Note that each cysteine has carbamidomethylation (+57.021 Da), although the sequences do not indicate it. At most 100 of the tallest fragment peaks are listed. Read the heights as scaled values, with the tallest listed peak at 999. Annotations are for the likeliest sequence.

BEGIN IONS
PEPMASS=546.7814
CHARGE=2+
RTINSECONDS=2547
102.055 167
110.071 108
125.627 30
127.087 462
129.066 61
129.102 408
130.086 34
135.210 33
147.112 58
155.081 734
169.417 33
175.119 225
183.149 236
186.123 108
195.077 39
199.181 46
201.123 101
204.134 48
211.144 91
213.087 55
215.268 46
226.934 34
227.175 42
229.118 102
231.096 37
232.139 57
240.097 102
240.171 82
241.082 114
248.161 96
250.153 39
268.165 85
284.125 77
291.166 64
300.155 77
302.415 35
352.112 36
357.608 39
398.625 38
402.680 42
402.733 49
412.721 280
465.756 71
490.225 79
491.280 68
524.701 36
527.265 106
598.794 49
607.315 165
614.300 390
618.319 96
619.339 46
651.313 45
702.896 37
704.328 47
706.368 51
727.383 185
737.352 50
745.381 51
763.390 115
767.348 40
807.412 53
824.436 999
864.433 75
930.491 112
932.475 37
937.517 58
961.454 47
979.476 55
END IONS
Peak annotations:
129.102 y1-H2O
130.086 y1-NH3
147.112 y1
186.123 y2-H2O
201.123 a2
204.134 y2
229.118 b2
291.166 y3
491.280 y5
619.339 y6
706.368 y7
745.381 y8-H2O
763.390 y8
864.433 y9
961.454 y10-H2O
Peptide call: LDTGSQSLSGK - very likely, 90%
PTMs: none | Molecular formula: C44H77N13O19 | Theoretical neutral mass: 1091.5459 Da | Precursor mass error: +2.2 ppm | Matched intensity: 18% | Stretches of unproven order: L1-D2, S7-L8
Likely interfering peptide: GPLPLSSQHR, 2+, precursor 546.30. Ions: b2 155.081, y1 175.119, b3 268.165, y4 527.265, y5 614.300, y6 727.383, y7 824.436, y8 937.517

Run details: The sample derives from Sus scrofa domesticus. The sample was digested using trypsin. Mass spectrometer Q Exactive HF, fragmentation HCD.